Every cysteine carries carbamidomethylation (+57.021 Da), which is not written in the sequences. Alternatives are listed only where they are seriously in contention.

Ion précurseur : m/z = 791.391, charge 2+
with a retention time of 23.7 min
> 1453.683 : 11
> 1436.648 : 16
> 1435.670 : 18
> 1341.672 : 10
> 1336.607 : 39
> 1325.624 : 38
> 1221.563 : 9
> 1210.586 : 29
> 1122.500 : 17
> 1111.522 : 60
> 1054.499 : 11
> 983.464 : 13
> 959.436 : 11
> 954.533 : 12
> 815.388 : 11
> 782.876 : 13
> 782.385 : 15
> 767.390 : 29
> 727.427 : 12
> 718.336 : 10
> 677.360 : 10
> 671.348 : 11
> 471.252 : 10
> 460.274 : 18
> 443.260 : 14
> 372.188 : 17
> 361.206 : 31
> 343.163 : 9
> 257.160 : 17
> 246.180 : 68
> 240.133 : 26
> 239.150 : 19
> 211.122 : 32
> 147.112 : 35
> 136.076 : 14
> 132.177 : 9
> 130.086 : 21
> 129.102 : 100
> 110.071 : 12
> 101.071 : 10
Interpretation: KQDVGATDSGYVDVK, secure
Elemental formula: C67H108N18O26 | Intensity explained: 88% | Bond coverage: 12 of 14 | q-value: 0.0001 | Precursor neutral mass: 1580.767 Da
Labelled peaks: [(147.112, "y1 +K"), (246.180, "y2 +V"), (361.206, "y3 +D"), (460.274, "y4 +V"), (767.390, "y7 +SGY"), (983.464, "y9 +TD"), (1054.499, "y10 +A"), (1111.522, "y11 +G"), (1210.586, "y12 +V"), (1325.624, "y13 +D"), (1453.683, "y14 +Q"), (257.160, "b2 +KQ"), (372.188, "b3 +D"), (471.252, "b4 +V"), (815.388, "b8"), (959.436, "b10 +SG"), (1122.500, "b11 +Y"), (1221.563, "b12 +V"), (1336.607, "b13 +D"), (1435.670, "b14 +V"), (718.336, "b14++"), (129.102, "y1-H2O"), (130.086, "y1-NH3"), (1436.648, "y14-NH3"), (239.150, "b2-H2O"), (240.133, "b2-NH3"), (443.260, "a4"), (782.385, "precursor-H2O++"), (782.876, "precursor-NH3++"), (343.163, "int QDV"), (101.071, "immonium Q"), (136.076, "immonium Y")]

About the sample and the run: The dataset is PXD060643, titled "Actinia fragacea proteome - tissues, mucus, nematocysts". Organism of origin: Actinia fragacea. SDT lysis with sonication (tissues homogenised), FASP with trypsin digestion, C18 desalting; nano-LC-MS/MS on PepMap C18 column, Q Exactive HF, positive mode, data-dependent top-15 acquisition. Sample details: material: nematocysts; extract: SDT buffer protein extract, trypsin digest. Proteolysis was carried out with trypsin. The mass spectrometer used for acquisition was Q Exactive HF.